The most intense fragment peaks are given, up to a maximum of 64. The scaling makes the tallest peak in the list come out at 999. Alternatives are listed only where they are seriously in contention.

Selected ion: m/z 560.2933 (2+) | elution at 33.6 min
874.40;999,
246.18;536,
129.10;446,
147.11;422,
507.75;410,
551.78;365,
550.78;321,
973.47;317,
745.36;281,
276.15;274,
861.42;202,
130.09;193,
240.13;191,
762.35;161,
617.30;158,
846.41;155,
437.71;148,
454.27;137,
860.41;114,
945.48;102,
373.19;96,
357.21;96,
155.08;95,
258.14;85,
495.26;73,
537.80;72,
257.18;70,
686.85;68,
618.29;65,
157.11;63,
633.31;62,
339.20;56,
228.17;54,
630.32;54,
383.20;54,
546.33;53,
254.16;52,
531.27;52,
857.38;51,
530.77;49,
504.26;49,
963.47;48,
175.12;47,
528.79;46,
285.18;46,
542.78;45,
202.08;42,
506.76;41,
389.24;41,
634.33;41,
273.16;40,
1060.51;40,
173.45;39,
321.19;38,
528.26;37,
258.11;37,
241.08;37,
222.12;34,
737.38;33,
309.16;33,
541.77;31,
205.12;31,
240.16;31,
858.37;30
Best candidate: RPEYAQEVK
How sure: 99%
Other contenders: none close
Modified residues: none
Molecular formula: C49H78N14O16
Monoisotopic mass: 1118.5720 Da
Explained intensity: 58%
Ions assigned: {"y1": 147.11, "y2": 246.18, "y6": 737.38, "y8": 963.47, "b2": 254.16, "b3": 383.20, "b5": 617.30, "b5++": 309.16, "b6": 745.36, "b6++": 373.19, "b7": 874.40, "b7++": 437.71, "b8": 973.47, "y1-H2O": 129.10, "y1-NH3": 130.09, "y2-H2O": 228.17, "y3-H2O": 357.21, "b4-H2O": 528.26, "b7-NH3": 857.38, "a7": 846.41, "a8": 945.48, "precursor-NH3++": 551.78, "int(QE)": 258.11}

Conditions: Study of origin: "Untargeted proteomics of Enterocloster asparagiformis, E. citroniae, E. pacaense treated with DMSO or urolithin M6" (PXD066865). Study of urolithin metabolism by gut Enterocloster species. Cultures of E. asparagiformis, E. citroniae and E. pacaense were treated with urolithin M6 or DMSO vehicle, and untargeted proteomics was used to find proteins induced by the urolithin, leading to a 10-hydroxy urolithin dehydroxylase operon (uxd). Enzymatic digestion was performed using trypsin. For these measurements the instrument was Orbitrap Fusion.